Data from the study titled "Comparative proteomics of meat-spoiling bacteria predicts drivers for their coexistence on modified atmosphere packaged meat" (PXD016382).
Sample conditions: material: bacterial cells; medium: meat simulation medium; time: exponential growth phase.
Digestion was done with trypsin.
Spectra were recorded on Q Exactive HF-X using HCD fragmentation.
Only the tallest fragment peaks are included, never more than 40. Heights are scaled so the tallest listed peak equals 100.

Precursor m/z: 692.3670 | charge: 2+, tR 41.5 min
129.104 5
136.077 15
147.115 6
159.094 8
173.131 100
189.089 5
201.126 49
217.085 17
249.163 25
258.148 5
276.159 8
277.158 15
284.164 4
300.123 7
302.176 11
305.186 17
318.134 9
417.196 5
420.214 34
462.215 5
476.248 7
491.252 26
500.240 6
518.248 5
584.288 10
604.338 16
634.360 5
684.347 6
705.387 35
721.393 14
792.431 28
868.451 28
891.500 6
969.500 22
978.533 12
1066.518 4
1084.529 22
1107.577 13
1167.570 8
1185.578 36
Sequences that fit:
* LYESVASTASSIR, probability 0.99
Modifications: none | Monoisotopic mass: 1382.7042 Da | Precursor mass error: +11.0 ppm | Explained intensity: 21% | Backbone bonds with an ion: 6 of 12 | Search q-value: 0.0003
Fragment ions: 634.360 y6, 721.393 y7, 792.431 y8, 891.500 y9, 978.533 y10, 1107.577 y11, 277.158 b2, 249.163 a2, 258.148 SVA internal, 136.077 immonium Y